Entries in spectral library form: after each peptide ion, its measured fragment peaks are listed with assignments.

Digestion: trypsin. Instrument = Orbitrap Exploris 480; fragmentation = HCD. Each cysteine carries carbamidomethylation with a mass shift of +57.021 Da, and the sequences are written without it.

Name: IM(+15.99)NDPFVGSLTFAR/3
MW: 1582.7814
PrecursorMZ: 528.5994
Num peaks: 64
101.071 89
102.054 84
104.053 110 imm(M)
120.081 807 imm(F)
129.102 207 internal-VG-CO
136.075 95
143.118 160
147.113 83
155.081 52
157.097 47 internal-VG
157.133 70
171.113 116
173.128 75 internal-SL-CO
175.119 104 y1
180.102 142
183.149 56
185.128 79
197.127 47 b2-CH4SO
199.107 55
201.124 75 internal-SL
211.144 71
215.138 92 internal-LT
216.134 45
217.134 81 internal-PF-CO
227.102 55
240.133 82 internal-GSL-H2O
242.149 72
245.129 65 internal-PF
258.145 43 internal-GSL
261.126 74 b2
288.117 62
310.214 46
377.114 50 internal-M(+15.99)ND
393.223 143 y3
426.269 48
429.177 126
482.307 97
490.195 325 b4
494.272 489 y4
497.305 54
547.298 91
553.346 94
570.223 51 b5-NH3
587.247 261 b5
607.355 153 y5
645.356 70
652.415 108
687.404 63
694.389 198 y6
695.383 63
706.320 75 a6
709.437 51
710.437 107
723.407 41
733.399 142 y7-H2O
734.310 469 b6
735.325 182
751.408 999 y7
753.428 45
781.400 46
832.449 55
839.476 70
850.468 154
862.545 80
How sure: confident, 99%

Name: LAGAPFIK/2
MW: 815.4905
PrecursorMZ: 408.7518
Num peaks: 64
115.086 28
120.080 78 imm(F)
127.086 27
129.065 30 internal-AG
129.102 56 y1-H2O
130.086 51 y1-NH3
142.085 26
147.113 104 y1
157.133 946 a2
169.097 43 internal-AP
173.128 43
175.118 134
183.112 32
183.149 36
185.128 418 b2
186.128 17
187.107 720
199.179 35
200.139 16
201.123 31
215.102 140
217.133 59 internal-PF-CO
218.150 16
224.139 17 b3-H2O
226.118 51 internal-GAP
227.176 16
228.134 28
242.149 99 b3
242.181 19
245.127 138 internal-PF
260.196 134 y2
262.155 33
284.122 29
285.191 26 a4
290.144 20
295.175 28 b4-H2O
297.156 16 internal-AGAP
302.134 27
313.185 16 b4
330.217 31
345.190 52
358.210 91 internal-PFI
373.186 129 internal-GAPF
379.210 27
403.228 117
416.226 24
429.245 23 internal-APFI
444.224 60
458.275 71
486.267 106
492.292 17
504.316 519 y4
516.310 91
529.314 56 a6
557.303 68 b6
567.277 20
575.358 60 y5
585.337 20
589.342 128
603.343 708
605.329 19
632.374 999 y6
703.411 900 y7
713.403 20
How sure: confident, 99%

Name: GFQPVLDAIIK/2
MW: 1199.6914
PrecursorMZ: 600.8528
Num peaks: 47
101.071 706 imm(Q)
110.071 11
120.081 141 imm(F)
129.066 10
129.102 24 y1-H2O
130.086 19 y1-NH3
136.076 10
147.113 58 y1
169.133 33 internal-PV-CO
177.102 490 a2
181.097 12
197.128 25 internal-PV
205.097 269 b2
209.091 27
222.124 78
260.196 41 y2
276.134 27 internal-FQ
280.165 19
300.154 22 internal-LDA
305.160 23 a3
310.213 28 internal-PVL
333.155 93 b3
373.281 23 y3
383.192 12
393.251 18
413.240 30 internal-LDAI
425.238 53 internal-PVLD
434.778 43 y8++
444.316 68 y4
468.278 14
489.802 63 y9-H2O++
496.275 121 internal-PVLDA
526.322 10
536.273 19
559.344 91 y5
571.315 16
581.364 25
607.308 23
609.360 156 internal-PVLDAI
672.429 135 y6
718.384 17
719.399 18
722.442 59
771.495 77 y7
868.549 999 y8
979.587 81 y9-NH3
996.603 27 y9
How sure: confident, 99%

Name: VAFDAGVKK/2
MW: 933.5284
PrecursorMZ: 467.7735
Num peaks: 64
101.071 104
110.071 255
120.081 463 imm(F)
127.087 74
129.102 582 y1-H2O
130.086 145 y1-NH3
136.076 116
138.055 629
141.066 109
143.118 544 a2
147.113 297 y1
155.082 88
157.133 341
169.061 118
171.113 536 b2
171.149 305
175.119 297
185.128 172
186.087 398
199.144 121
200.140 109
202.053 185
219.080 226
275.208 133 y2
306.111 74
337.184 71
382.716 182 y7++
401.213 82
403.697 75
418.211 81
427.239 78
436.240 180
459.236 80
489.304 166
502.331 231 y5
517.274 136
522.231 76
531.289 291
546.242 153
572.339 77
617.363 215 y6
618.352 97
630.355 191
636.338 307
651.276 177
659.330 88
660.346 89
664.309 87
671.346 175
675.376 87
685.424 75
686.334 113
699.377 92
717.388 999
720.332 77
733.372 175
735.345 259
749.420 183
750.330 194
751.351 69
764.430 825 y7
806.400 97
835.466 424 y8
874.438 102
How sure: confident, 99%

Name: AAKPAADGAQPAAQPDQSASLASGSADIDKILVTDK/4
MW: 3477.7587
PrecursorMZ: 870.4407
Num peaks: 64
101.071 204 imm(Q)
115.087 58 a2
129.102 386 y1-H2O
141.102 65 internal-PA-CO
169.097 150 internal-PA
200.103 54 internal-AQ
240.134 141 internal-PAA
257.161 71
341.146 69 internal-QPD
363.188 108 y3
368.191 261 b9-H2O++
377.198 70 b9++
441.227 109 b10++
462.166 99
462.255 48 y4
489.754 82 b11++
525.272 114 b12++
533.239 166
544.206 138
560.790 71 b13++
561.230 368
569.301 50
575.340 56 y5
589.861 151
611.280 140
624.820 57 b14++
625.323 97
682.349 128 b8
731.394 47 y14++
739.373 100
744.386 136 y22+++
753.387 181 b9
770.392 47
861.431 61
864.424 51 b10-NH3
866.798 109
866.965 53 y17++
867.144 109
867.452 144
881.446 604 b10
902.492 59 y18++
907.461 51
946.005 98 y19++
978.470 47
1010.031 57 y20++
1049.539 71 b12
1067.553 52 y21++
1081.670 49
1107.069 53 y22-H2O++
1107.566 80 y22-NH3++
1116.075 999 y22++
1120.569 138 b13
1171.597 125 y23-NH3++
1178.715 857
1180.087 75
1180.697 230
1215.618 110 y24++
1248.634 152 b14
1251.645 46
1291.655 48
1299.668 230 y26++
1374.752 58 y13
1461.783 84 y14
1532.810 71 y15
How sure: fairly confident, 90%

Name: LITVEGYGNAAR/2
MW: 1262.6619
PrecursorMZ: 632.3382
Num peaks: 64
101.071 16
102.055 18 imm(E)
110.071 73
129.103 17
136.076 26 imm(Y)
155.117 14
159.113 14
173.109 20
173.128 395 internal-TV-CO
175.119 83 y1
183.112 17 internal-TV-H2O
197.128 24 internal-IT-H2O
199.180 944 a2
201.123 265 internal-TV
215.138 58 internal-IT
227.175 494 b2
229.119 26 internal-VE
243.134 16
246.156 36 y2
253.093 23
258.144 14
262.129 15
280.141 24
283.201 14
284.196 37
296.198 34
310.212 243 b3-H2O
312.155 14 internal-TVE-H2O
317.192 30 y3
328.223 253 b3
330.164 66 internal-TVE
381.284 49
395.168 21
399.297 26 a4
409.280 106 b4-H2O
427.289 19 b4
431.235 39 y4
439.254 16
443.250 47 internal-ITVE
471.232 18 y5-NH3
488.256 189 y5
532.242 15
538.326 20 b5-H2O
561.271 29
574.222 15
623.332 22 p-H2O++
623.824 15 p-NH3++
651.318 138 y6
691.317 26 y7-NH3
708.341 767 y7
798.413 20
819.376 54 y8-H2O
820.369 17
837.383 985 y8
869.451 31
936.452 366 y9
984.473 53
985.494 24
993.468 15
1019.494 28 y10-H2O
1020.473 14 y10-NH3
1037.499 999 y10
1038.781 19
1150.585 31 y11
How sure: confident, 99%